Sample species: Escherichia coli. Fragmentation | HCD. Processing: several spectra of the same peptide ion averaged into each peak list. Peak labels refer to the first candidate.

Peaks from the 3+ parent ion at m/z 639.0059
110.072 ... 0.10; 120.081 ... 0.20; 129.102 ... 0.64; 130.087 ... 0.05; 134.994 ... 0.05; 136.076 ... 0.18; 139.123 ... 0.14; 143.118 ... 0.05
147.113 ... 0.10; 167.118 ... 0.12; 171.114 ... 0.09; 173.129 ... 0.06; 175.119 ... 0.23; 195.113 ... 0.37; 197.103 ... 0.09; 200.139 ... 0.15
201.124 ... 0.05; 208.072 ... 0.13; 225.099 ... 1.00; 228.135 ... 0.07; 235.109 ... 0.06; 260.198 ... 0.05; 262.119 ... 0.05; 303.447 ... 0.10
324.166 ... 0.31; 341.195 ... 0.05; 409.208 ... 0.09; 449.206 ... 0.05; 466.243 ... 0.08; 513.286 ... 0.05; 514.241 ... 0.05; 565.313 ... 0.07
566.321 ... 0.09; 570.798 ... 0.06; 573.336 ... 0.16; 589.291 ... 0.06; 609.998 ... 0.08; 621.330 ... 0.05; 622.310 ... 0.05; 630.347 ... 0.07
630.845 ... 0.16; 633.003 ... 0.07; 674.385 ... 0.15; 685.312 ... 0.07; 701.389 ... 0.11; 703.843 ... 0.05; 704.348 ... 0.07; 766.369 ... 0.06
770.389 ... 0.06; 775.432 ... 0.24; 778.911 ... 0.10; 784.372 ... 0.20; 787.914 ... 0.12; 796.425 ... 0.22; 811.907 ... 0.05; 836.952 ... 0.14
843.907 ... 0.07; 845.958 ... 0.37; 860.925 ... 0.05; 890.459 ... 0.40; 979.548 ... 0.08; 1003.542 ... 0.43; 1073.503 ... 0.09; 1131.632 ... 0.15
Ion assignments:
110.072 → immonium H
143.118 → GL-CO internal
171.114 → GL internal
175.119 → y1
197.103 → a2
225.099 → b2
324.166 → b3
513.286 → b9 2+
514.241 → b4
566.321 → y10 2+
570.798 → b10 2+
573.336 → y5
609.998 → y16 3+
633.003 → p-H2O 3+
674.385 → y6
685.312 → b6
701.389 → y13 2+
766.369 → b7-H2O
775.432 → y7
784.372 → b7
787.914 → y14-NH3 2+
796.425 → y14 2+
836.952 → y15-H2O 2+
845.958 → y15 2+
890.459 → y8
1003.542 → y9
1131.632 → y10
Proposed sequence: SHVW[+3.9949]GNVKLDTTGLIDR
How sure: 0.99
Alternatives: none
Mods: oxidation to kynurenine on W4
Formula: C83H135N25O27
Cleavages seen: 12 of 16
Organism: Escherichia coli
Residues the ladder does not order: G5-N6, G13-D16